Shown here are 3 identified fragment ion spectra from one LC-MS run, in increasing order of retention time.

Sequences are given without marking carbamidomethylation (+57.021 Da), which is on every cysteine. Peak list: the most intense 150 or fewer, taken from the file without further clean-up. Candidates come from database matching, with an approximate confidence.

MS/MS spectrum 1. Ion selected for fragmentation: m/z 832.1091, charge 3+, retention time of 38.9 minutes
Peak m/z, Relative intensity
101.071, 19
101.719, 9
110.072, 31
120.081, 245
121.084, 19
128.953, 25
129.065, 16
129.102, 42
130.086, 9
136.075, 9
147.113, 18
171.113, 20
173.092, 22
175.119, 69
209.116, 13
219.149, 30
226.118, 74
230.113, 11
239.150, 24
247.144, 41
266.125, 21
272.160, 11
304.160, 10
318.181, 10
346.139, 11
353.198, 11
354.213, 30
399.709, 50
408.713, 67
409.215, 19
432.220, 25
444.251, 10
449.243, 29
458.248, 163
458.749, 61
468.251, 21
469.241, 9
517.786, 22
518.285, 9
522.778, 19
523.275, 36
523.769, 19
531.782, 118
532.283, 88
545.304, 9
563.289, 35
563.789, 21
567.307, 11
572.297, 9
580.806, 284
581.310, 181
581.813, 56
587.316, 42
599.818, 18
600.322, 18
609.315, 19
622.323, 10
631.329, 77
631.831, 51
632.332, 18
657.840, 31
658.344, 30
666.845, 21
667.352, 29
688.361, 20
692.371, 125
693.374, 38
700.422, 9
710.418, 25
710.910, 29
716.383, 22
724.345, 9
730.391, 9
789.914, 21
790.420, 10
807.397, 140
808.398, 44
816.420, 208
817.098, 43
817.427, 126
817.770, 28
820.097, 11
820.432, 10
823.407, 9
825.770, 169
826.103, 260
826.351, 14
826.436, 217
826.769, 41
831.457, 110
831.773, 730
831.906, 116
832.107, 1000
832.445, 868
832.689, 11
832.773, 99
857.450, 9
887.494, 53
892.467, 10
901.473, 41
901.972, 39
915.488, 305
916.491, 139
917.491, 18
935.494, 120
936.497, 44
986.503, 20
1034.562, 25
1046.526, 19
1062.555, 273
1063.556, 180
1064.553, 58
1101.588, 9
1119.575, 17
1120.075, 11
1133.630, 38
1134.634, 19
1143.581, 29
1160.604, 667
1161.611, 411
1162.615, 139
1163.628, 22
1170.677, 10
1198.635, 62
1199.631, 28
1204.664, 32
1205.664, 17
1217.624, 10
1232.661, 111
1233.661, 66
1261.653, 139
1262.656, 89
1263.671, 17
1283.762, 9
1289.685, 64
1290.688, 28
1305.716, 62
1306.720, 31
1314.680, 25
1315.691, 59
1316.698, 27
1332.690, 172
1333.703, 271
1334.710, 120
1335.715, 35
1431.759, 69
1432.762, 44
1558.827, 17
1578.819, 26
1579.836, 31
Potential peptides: {"VRTTETQVFVATPQKN(deam)FLQER via the M+1 peak": "90%"}
Modified residues: deamidation on N16 | Formula: C110H177N31O35 | Backbone bonds with an ion: 16 of 20 | Protein: Histidine--tRNA ligase, mitochondrial (HARS2, P49590) | Position in protein: 405-425
What each peak is: 101.071 (Imm-Q) | 120.081 (b2-NH3^2+) | 171.113 (internal-VA) | 173.092 (internal-AT) | 175.119 (y1) | 219.149 (internal-VF-CO) | 226.118 (internal-PQ) | 230.113 (internal-TQ) | 239.150 (b2-NH3) | 247.144 (internal-VF) | 272.160 (internal-VAT) | 304.160 (y2) | 318.181 (internal-FVA) | 354.213 (internal-PQK) | 399.709 (b7-H2O^2+) | 408.713 (b7^2+) | 409.215 (b7^2+ iso1) | 432.220 (y3) | 449.243 (b8-H2O^2+) | 458.248 (b8^2+) | 458.749 (b8^2+ iso1) | 468.251 (y7^2+) | 469.241 (internal-PQKN(deam)) | 522.778 (b9-H2O^2+) | 523.275 (b9-H2O^2+ iso1) | 523.769 (y8-NH3^2+) | 531.782 (b9^2+) | 532.283 (b9^2+ iso1) | 545.304 (y4) | 572.297 (y9-NH3^2+) | 580.806 (y9^2+) | 581.310 (y9^2+ iso1) | 581.813 (y9^2+ iso2) | 587.316 (b5) | 622.323 (y10-H2O^2+) | 631.329 (y10^2+) | 631.831 (y10^2+ iso1) | 632.332 (y10^2+ iso2) | 657.840 (y11-H2O^2+) | 658.344 (y11-H2O^2+ iso1) | 666.845 (y11^2+) | 667.352 (b12^2+) | 688.361 (b6) | 692.371 (y5) | 693.374 (y5 iso1) | 716.383 (y12^2+) | 789.914 (y13^2+) | 790.420 (y13^2+ iso1) | 807.397 (y6) | 808.398 (y6 iso1) | 816.420 (b7) | 817.427 (b7 iso1) | 825.770 (parent-H2O^3+) | 826.103 (parent-H2O^3+ iso1) | 826.436 (parent-H2O^3+ iso2) | 826.769 (parent-H2O^3+ iso3) | 831.773 (parent^3+) | 832.107 (parent^3+ iso1) | 832.445 (parent^3+ iso2) | 832.773 (parent^3+ iso3) | 887.494 (a8) | 892.467 (b16-H2O^2+) | 901.473 (b16^2+) | 901.972 (b16^2+ iso1) | 915.488 (b8) | 916.491 (b8 iso1) | 917.491 (b8 iso2) | 935.494 (y7) | 936.497 (y7 iso1) | 1034.562 (a9) | 1046.526 (y8-NH3) | 1062.555 (b9) | 1063.556 (b9 iso1) | 1064.553 (b9 iso2) | 1119.575 (y19^2+) | 1120.075 (y19^2+ iso1) | 1143.581 (y9-NH3) | 1160.604 (y9) | 1161.611 (y9 iso1) | 1162.615 (y9 iso2) | 1163.628 (y9 iso3) | 1204.664 (a11) | 1205.664 (a11 iso1) | 1232.661 (b11) | 1233.661 (b11 iso1) | 1261.653 (y10) | 1262.656 (y10 iso1) | 1263.671 (y10 iso2) | 1305.716 (a12) | 1306.720 (a12 iso1) | 1314.680 (y11-H2O) | 1315.691 (b12-H2O) | 1316.698 (b12-H2O iso1) | 1332.690 (y11) | 1333.703 (b12) | 1334.710 (b12 iso1) | 1335.715 (b12 iso2) | 1431.759 (y12) | 1432.762 (y12 iso1) | 1558.827 (b14) | 1578.819 (y13) | 1579.836 (y13 iso1)

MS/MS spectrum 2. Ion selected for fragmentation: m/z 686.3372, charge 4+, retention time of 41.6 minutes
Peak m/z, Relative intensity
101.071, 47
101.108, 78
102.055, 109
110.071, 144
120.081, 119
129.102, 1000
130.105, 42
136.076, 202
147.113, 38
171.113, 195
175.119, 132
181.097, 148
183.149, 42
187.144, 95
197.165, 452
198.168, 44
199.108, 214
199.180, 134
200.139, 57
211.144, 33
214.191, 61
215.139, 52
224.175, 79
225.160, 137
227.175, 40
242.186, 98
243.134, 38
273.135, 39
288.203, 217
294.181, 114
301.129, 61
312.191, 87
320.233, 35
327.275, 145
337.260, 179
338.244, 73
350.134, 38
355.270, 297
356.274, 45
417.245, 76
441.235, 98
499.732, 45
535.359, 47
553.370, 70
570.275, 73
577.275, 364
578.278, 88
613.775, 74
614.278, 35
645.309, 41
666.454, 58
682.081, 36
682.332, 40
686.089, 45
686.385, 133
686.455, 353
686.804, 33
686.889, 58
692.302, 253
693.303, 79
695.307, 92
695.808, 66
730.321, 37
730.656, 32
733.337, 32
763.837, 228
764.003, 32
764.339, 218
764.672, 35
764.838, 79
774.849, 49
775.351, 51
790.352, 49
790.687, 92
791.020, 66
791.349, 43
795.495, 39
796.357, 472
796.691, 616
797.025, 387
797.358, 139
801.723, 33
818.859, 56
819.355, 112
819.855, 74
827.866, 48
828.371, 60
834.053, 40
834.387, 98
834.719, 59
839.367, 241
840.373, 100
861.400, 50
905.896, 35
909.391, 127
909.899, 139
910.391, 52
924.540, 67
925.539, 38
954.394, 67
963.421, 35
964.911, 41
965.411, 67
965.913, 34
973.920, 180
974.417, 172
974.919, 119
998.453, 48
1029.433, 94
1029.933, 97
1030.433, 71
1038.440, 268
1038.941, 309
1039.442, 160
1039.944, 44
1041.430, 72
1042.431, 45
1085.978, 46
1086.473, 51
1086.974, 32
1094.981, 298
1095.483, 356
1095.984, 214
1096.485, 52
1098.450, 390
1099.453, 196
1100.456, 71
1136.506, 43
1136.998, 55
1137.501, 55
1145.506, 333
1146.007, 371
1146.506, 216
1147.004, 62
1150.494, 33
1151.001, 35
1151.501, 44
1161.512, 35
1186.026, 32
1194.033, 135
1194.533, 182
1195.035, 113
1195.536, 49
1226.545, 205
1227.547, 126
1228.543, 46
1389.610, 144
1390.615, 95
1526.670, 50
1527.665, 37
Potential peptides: {"KIIPTLEEYQHYKGSDFDCELR via the M+1 peak": "99%"}
Modified residues: only the fixed ones | Formula: C122H185N31O39S | Backbone bonds with an ion: 20 of 21 | Protein: Isoform 3 of Heterogeneous nuclear ribonucleoprotein K (HNRNPK, P61978-3) | Position in protein: 103-124
What each peak is: 101.071 (Imm-Q) | 101.108 (a1) | 102.055 (Imm-E) | 110.071 (Imm-H) | 120.081 (Imm-F) | 136.076 (Imm-Y) | 171.113 (internal-PT-CO) | 175.119 (y1) | 181.097 (internal-PT-H2O) | 183.149 (internal-IP-CO) | 187.144 (internal-TL-CO) | 199.108 (internal-PT) | 199.180 (internal-II-CO) | 211.144 (internal-IP) | 214.191 (a2) | 215.139 (internal-TL) | 224.175 (b2-H2O) | 225.160 (b2-NH3) | 227.175 (internal-II) | 242.186 (b2) | 243.134 (internal-LE) | 273.135 (internal-HY-CO) | 288.203 (y2) | 294.181 (internal-IPT-H2O) | 301.129 (internal-HY) | 312.191 (internal-IPT) | 327.275 (a3) | 337.260 (b3-H2O) | 338.244 (b3-NH3) | 350.134 (internal-SDF) | 355.270 (b3) | 356.274 (b3 iso1) | 417.245 (y3) | 441.235 (internal-PTLE) | 535.359 (b5-H2O) | 553.370 (b5) | 570.275 (internal-PTLEE) | 577.275 (y4) | 578.278 (y4 iso1) | 613.775 (y10^2+) | 614.278 (y10^2+ iso1) | 666.454 (b6) | 686.089 (parent^4+) | 692.302 (y5) | 693.303 (y5 iso1) | 695.307 (y11^2+) | 695.808 (y11^2+ iso1) | 730.321 (y17^3+) | 730.656 (y17^3+ iso1) | 733.337 (internal-PTLEEY) | 763.837 (y12^2+) | 764.003 (y18^3+) | 764.339 (y18^3+ iso1) | 764.672 (y18^3+ iso2) | 795.495 (b7) | 796.357 (y19^3+) | 796.691 (y19^3+ iso1) | 797.025 (y19^3+ iso2) | 797.358 (y19^3+ iso3) | 818.859 (y13-H2O^2+) | 819.355 (y13-NH3^2+) | 819.855 (y13-NH3^2+ iso1) | 827.866 (y13^2+) | 828.371 (y13^2+ iso1) | 834.053 (y20^3+) | 834.387 (y20^3+ iso1) | 834.719 (y20^3+ iso2) | 839.367 (y6) | 840.373 (y6 iso1) | 909.391 (y14^2+) | 909.899 (y14^2+ iso1) | 924.540 (b8) | 925.539 (b8 iso1) | 954.394 (y7) | 964.911 (y15-H2O^2+) | 965.411 (y15-NH3^2+) | 965.913 (y15-NH3^2+ iso1) | 973.920 (y15^2+) | 974.417 (y15^2+ iso1) | 974.919 (y15^2+ iso2) | 1029.433 (y16-H2O^2+) | 1029.933 (y16-H2O^2+ iso1) | 1030.433 (y16-H2O^2+ iso2) | 1038.440 (y16^2+) | 1038.941 (y16^2+ iso1) | 1039.442 (y16^2+ iso2) | 1039.944 (y16^2+ iso3) | 1041.430 (y8) | 1042.431 (y8 iso1) | 1085.978 (y17-H2O^2+) | 1086.473 (y17-H2O^2+ iso1) | 1086.974 (y17-H2O^2+ iso2) | 1094.981 (y17^2+) | 1095.483 (y17^2+ iso1) | 1095.984 (y17^2+ iso2) | 1096.485 (y17^2+ iso3) | 1098.450 (y9) | 1099.453 (y9 iso1) | 1100.456 (y9 iso2) | 1136.506 (y18-H2O^2+) | 1136.998 (y18-H2O^2+ iso1) | 1137.501 (y18-H2O^2+ iso2) | 1145.506 (y18^2+) | 1146.007 (y18^2+ iso1) | 1146.506 (y18^2+ iso2) | 1147.004 (y18^2+ iso3) | 1194.033 (y19^2+) | 1194.533 (y19^2+ iso1) | 1195.035 (y19^2+ iso2) | 1195.536 (y19^2+ iso3) | 1226.545 (y10) | 1227.547 (y10 iso1) | 1228.543 (y10 iso2) | 1389.610 (y11) | 1390.615 (y11 iso1) | 1526.670 (y12) | 1527.665 (y12 iso1)

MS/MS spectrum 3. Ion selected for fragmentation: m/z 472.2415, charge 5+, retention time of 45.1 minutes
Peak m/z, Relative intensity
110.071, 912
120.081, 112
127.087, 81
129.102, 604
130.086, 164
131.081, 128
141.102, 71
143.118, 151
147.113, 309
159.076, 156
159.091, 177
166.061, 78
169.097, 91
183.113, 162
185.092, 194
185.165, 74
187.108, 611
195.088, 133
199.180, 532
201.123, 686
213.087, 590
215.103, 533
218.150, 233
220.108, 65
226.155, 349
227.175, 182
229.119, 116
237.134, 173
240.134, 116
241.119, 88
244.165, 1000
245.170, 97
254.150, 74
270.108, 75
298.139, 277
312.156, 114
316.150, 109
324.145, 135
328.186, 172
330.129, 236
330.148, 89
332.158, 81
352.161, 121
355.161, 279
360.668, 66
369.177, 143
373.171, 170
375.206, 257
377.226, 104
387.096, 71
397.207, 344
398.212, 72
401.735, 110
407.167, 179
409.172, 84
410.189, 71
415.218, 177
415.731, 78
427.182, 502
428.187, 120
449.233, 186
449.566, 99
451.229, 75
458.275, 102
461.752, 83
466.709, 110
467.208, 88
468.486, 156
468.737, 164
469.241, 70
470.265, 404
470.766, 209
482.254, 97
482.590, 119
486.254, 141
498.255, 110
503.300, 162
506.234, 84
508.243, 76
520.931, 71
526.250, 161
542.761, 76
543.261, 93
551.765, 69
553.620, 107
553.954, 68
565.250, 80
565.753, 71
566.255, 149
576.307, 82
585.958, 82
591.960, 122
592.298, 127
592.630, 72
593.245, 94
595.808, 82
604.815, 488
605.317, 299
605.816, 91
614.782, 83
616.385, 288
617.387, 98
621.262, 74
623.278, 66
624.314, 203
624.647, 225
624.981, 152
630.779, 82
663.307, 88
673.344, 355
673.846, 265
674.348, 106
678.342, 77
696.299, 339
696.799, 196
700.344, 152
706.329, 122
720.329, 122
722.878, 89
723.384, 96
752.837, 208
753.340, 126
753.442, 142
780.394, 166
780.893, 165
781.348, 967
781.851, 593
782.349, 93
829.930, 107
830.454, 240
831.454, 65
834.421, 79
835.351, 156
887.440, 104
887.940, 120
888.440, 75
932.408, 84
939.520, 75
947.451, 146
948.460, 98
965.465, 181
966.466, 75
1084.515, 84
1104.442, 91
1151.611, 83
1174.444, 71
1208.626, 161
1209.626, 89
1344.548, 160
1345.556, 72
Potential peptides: {"VDISAPDVDVHGPDWHLKMPK via the M+1 peak": "99%"}
Modified residues: none | Formula: C106H162N28O31S | Backbone bonds with an ion: 18 of 20 | Protein: Neuroblast differentiation-associated protein AHNAK (AHNAK, Q09666) | Position in protein: 1364-1384
What each peak is: 110.071 (Imm-H) | 129.102 (y1-H2O) | 130.086 (y1-NH3) | 131.081 (internal-SA-CO) | 141.102 (internal-AP-CO) | 147.113 (y1) | 159.076 (internal-SA) | 159.091 (Imm-W) | 169.097 (internal-AP) | 183.113 (internal-IS-H2O) | 185.092 (internal-PD-CO) | 187.108 (a2) | 195.088 (internal-HG) | 201.123 (internal-IS) | 213.087 (internal-PD) | 215.103 (b2) | 226.155 (y2-H2O) | 229.119 (internal-DI) | 237.134 (internal-VH) | 244.165 (y2) | 245.170 (y2 iso1) | 270.108 (internal-GPD) | 298.139 (internal-DIS-H2O) | 312.156 (internal-PDV) | 316.150 (internal-DIS) | 324.145 (internal-WH) | 328.186 (b3) | 330.129 (internal-DVD) | 352.161 (internal-DVH) | 375.206 (y3) | 377.226 (y6^2+) | 397.207 (b4-H2O) | 398.212 (b4-H2O iso1) | 407.167 (internal-HGPD) | 415.218 (b4) | 427.182 (internal-PDVD) | 428.187 (internal-PDVD iso1) | 449.233 (y11^3+) | 449.566 (y11^3+ iso1) | 451.229 (internal-VDVH) | 461.752 (y7-NH3^2+) | 470.265 (y7^2+) | 470.766 (y7^2+ iso1) | 482.254 (y12^3+) | 482.590 (y12^3+ iso1) | 486.254 (b5) | 503.300 (y4) | 526.250 (internal-PDVDV) | 553.620 (y14^3+) | 553.954 (y14^3+ iso1) | 576.307 (y9^2+) | 591.960 (y15^3+) | 592.298 (y15^3+ iso1) | 592.630 (y15^3+ iso2) | 595.808 (y10-H2O^2+) | 604.815 (y10^2+) | 605.317 (y10^2+ iso1) | 605.816 (y10^2+ iso2) | 616.385 (y5) | 617.387 (y5 iso1) | 624.314 (y16^3+) | 624.647 (y16^3+ iso1) | 624.981 (y16^3+ iso2) | 663.307 (internal-PDVDVH) | 673.344 (y11^2+) | 673.846 (y11^2+ iso1) | 674.348 (y11^2+ iso2) | 722.878 (y12^2+) | 723.384 (y12^2+ iso1) | 753.442 (y6) | 780.394 (y13^2+) | 780.893 (y13^2+ iso1) | 829.930 (y14^2+) | 887.440 (y15^2+) | 887.940 (y15^2+ iso1) | 888.440 (y15^2+ iso2) | 939.520 (y7) | 1151.611 (y9) | 1208.626 (y10) | 1209.626 (y10 iso1)

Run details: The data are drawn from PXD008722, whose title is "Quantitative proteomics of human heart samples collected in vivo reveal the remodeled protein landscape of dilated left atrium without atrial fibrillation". Species sampled: Homo sapiens. The sample: material: right atrium biopsy; clinical group: mitral valve regurgitation; fraction: 7. Digestion enzyme: trypsin. Measured on Q Exactive (HCD).